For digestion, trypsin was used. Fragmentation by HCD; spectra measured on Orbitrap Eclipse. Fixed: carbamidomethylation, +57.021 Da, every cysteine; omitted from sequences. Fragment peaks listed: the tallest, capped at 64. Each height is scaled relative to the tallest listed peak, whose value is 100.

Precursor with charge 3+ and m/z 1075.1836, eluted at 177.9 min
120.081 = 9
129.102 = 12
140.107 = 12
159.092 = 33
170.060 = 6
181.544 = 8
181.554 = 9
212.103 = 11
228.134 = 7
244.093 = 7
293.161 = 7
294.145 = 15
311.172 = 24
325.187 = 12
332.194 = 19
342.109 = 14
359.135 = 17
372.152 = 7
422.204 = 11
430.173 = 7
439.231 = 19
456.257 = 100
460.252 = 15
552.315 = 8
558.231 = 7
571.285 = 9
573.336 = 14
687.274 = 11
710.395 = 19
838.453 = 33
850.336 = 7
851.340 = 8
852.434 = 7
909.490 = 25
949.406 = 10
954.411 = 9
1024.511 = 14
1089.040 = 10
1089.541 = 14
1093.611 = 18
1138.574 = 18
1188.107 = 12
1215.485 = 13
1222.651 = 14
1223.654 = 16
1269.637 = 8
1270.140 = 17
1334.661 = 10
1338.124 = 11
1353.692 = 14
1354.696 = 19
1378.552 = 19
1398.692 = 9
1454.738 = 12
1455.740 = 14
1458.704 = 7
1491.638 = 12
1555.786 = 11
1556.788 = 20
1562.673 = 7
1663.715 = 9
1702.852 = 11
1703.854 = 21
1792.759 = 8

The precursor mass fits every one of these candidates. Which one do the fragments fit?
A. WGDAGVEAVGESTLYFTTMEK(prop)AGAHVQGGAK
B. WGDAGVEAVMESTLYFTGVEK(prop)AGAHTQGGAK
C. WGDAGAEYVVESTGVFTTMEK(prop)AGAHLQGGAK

C.

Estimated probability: 90%
Assigned peaks:
mz,ion
159.092,imm W
838.453,y9
909.490,y10
1703.854,y16 isotope
1354.696,y13 isotope
710.395,y7
332.194,y4
1093.611,y11
359.135,b3
1223.654,y12 isotope
460.252,y5
573.336,y6
1455.740,y14 isotope
1222.651,y12
1353.692,y13
129.102,y1-18
1454.738,y14
687.274,b7
1702.852,y16
1555.786,y15
949.406,b9
120.081,imm F
558.231,b6
244.093,internal GDA
850.336,b8
430.173,b4